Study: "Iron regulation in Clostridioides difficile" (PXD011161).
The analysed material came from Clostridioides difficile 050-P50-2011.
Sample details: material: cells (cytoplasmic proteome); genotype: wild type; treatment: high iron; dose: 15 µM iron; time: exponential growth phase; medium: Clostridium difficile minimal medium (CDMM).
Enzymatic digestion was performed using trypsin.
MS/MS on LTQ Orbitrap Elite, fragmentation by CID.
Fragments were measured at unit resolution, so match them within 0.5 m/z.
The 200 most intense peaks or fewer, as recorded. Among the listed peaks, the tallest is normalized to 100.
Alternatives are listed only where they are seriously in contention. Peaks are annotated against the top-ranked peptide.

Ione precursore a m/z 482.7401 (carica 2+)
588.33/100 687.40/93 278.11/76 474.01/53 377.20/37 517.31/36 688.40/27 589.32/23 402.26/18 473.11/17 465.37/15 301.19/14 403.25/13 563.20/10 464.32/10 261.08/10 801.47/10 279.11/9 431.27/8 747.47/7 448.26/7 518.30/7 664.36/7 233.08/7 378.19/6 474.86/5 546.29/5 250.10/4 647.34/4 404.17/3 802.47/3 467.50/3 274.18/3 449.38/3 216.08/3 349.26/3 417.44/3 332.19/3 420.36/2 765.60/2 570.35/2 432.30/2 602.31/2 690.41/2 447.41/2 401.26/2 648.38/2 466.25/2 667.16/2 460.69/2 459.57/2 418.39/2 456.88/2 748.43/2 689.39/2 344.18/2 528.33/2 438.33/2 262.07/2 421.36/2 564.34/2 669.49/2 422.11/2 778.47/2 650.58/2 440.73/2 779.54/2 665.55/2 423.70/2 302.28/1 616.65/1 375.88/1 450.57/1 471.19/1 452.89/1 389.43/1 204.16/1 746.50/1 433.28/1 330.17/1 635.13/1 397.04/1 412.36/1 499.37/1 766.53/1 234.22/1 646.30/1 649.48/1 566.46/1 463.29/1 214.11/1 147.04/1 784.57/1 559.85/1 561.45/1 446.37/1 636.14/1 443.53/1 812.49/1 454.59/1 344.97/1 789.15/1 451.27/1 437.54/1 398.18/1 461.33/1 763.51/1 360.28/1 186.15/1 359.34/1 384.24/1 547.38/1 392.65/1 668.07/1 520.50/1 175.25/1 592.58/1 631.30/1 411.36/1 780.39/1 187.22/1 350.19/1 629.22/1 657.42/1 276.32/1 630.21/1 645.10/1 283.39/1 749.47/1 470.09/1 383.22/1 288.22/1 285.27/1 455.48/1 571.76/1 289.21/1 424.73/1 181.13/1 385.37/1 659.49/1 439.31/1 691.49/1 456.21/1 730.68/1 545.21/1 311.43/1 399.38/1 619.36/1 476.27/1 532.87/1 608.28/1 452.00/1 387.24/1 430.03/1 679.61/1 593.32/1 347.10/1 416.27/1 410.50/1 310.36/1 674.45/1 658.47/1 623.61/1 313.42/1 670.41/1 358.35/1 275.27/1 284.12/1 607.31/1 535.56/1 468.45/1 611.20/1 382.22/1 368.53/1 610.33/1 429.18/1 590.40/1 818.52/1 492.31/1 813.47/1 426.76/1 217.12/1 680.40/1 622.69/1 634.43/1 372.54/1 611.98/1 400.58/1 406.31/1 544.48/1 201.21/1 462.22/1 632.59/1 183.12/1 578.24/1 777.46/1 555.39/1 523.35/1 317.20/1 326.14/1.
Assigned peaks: 301.19: y3 +PGK | 402.26: y4 +T | 517.31: y5 +D | 588.33: y6 +A | 687.40: y7 +V | 801.47: y8 +N | 401.26: y8^2 | 278.11: b2 +YN | 377.20: b3 +V | 448.26: b4 +A | 563.20: b5 +D | 664.36: b6 +T | 570.35: y6-18 | 261.08: b2-17 | 431.27: b4-17 | 546.29: b5-17 | 647.34: b6-17 | 250.10: a2 | 349.26: a3 | 474.01: precursor-18^2 | 378.19: b3 isotope | 432.30: b4-17 isotope | 449.38: b4 isotope | 518.30: y5 isotope | 547.38: b5-17 isotope | 564.34: b5 isotope | 589.32: y6 isotope | 665.55: b6 isotope | 688.40: y7 isotope | 802.47: y8 isotope
Peptide call: YNVADTPGK (prob. 99%)
PTMs: none
Precursor mass error: -0.5 ppm
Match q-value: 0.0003
Observed mass: 963.466 Da
Stretches of unproven order: P7-K9